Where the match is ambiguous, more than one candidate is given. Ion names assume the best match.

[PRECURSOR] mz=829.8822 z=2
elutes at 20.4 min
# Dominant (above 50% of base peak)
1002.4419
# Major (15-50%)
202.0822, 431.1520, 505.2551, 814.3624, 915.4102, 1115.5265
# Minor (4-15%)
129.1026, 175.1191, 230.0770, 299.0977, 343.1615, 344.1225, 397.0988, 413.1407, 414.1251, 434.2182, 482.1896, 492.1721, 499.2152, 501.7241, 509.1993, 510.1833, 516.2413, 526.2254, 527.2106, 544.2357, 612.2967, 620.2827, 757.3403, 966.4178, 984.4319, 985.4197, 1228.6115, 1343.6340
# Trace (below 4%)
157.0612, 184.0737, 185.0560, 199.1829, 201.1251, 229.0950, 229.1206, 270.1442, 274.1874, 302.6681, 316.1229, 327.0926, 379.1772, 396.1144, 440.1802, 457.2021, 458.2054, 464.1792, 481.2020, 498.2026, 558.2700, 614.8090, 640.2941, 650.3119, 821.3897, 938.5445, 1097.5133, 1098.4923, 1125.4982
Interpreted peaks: y1 at 175.1191; b2-H2O at 184.0737; b2-NH3 at 185.0560; internal-IS at 201.1251; b2 at 202.0822; internal-NN at 229.0950; internal-DL at 229.1206; internal-ND at 230.0770; y2 at 274.1874; b3-NH3 at 299.0977; b3 at 316.1229; internal-NDL at 343.1615; internal-NND at 344.1225; b4-H2O at 413.1407; b4-NH3 at 414.1251; b4 at 431.1520; y3 at 434.2182; internal-NNDL at 457.2021; y8 2+ at 458.2054; y9 2+ at 501.7241; y4 at 505.2551; a5 at 516.2413; b5-H2O at 526.2254; b5-NH3 at 527.2106; b5 at 544.2357; y10 2+ at 558.2700; y11 2+ at 614.8090; y5 at 620.2827; b6-NH3 at 640.2941; y6 at 757.3403; y7 at 814.3624; y8 at 915.4102; y9-H2O at 984.4319; y9-NH3 at 985.4197; y9 at 1002.4419; y10-H2O at 1097.5133; y10-NH3 at 1098.4923; y10 at 1115.5265; y11 at 1228.6115; y12 at 1343.6340
Proposed peptides:
1. SNNDLISTGHDAC(+57.02)VR, probability 99%
PTMs: carbamidomethylation on C13 | Molecular formula: C65H107N23O26S | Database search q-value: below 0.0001 | From protein: Actin interacting protein 1 (EmuJ_000994400, A0A068YBR6) | Location: 598-612 | Organism: Echinococcus multilocularis | Measured neutral mass: 1657.750 Da

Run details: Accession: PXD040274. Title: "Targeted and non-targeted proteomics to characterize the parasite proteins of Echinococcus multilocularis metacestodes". Sample from Echinococcus multilocularis. Recorded for this sample: material: metacestode vesicle tissue; method: nanoLC C18, Q Exactive, data-dependent label-free. Protein cleavage by trypsin. Fragmentation was carried out by HCD.